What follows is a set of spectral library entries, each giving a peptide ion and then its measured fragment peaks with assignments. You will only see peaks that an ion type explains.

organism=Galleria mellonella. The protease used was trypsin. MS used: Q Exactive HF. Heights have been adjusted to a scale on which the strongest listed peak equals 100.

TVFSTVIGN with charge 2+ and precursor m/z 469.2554
- 201.124/100 b2
- 270.145/28 int STV-H2O
- 286.141/9 y3-NH3
- 288.156/8 int STV
- 303.167/34 y3
- 316.166/8 int VFS-H2O
- 318.146/68 int FST-H2O
- 330.183/26 b3-H2O
- 334.177/6 int VFS
- 336.157/12 int FST
- 348.193/41 b3
- 401.240/8 int STVI
- 402.240/10 y4
- 407.230/16 a4
- 417.214/54 b4-H2O
- 435.225/25 b4
- 518.261/47 b5-H2O
- 536.274/8 b5
- 617.329/24 b6-H2O
Conf.: very high, 98%